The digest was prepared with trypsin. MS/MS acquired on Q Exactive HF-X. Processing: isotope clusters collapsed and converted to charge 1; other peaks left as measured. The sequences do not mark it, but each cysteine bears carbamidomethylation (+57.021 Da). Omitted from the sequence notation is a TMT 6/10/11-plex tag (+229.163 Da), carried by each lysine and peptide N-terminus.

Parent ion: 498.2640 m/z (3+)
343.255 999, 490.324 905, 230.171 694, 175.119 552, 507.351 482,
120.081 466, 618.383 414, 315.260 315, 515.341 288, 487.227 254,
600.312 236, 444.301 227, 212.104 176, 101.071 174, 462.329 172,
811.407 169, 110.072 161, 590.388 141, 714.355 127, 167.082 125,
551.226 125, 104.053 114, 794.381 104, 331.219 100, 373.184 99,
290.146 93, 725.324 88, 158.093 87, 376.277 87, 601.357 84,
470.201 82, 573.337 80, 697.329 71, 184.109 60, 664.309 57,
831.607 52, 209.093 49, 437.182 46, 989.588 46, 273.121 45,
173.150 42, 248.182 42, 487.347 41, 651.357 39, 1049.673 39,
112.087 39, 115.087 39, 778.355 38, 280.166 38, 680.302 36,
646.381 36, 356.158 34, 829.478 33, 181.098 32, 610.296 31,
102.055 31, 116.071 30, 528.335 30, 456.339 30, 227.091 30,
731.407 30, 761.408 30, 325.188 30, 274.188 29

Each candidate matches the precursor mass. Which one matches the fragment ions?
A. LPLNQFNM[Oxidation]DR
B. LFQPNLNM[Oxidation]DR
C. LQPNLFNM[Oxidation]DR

The answer is LFQPNLNM[Oxidation]DR, option B. Series b and y, matched ions: 5 for A, 10 for B and 5 for C.

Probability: 99%
Explained peaks: 343.255 -> b1+, 490.324 -> b2+, 230.171 -> intact tag, 175.119 -> y1+, 120.081 -> Imm-F, 618.383 -> b3+, 315.260 -> a1+, 487.227 -> y4-CH4SO+, 600.312 -> y5-CH4SO+, 212.104 -> int(PN), 101.071 -> Imm-Q, 462.329 -> a2+, 811.407 -> y7-CH4SO+, 590.388 -> a3+, 714.355 -> y6-CH4SO+, 551.226 -> y4+, 104.053 -> Imm-M, 373.184 -> y3-CH4SO+, 290.146 -> y2+, 158.093 -> y1-NH3+, 601.357 -> b3-NH3+, 184.109 -> int(PN-CO), 664.309 -> y5+, 437.182 -> y3+, 273.121 -> y2-NH3+, 112.087 -> Imm-R-NH3, 778.355 -> y6+, 829.478 -> b5+, 325.188 -> int(PNL)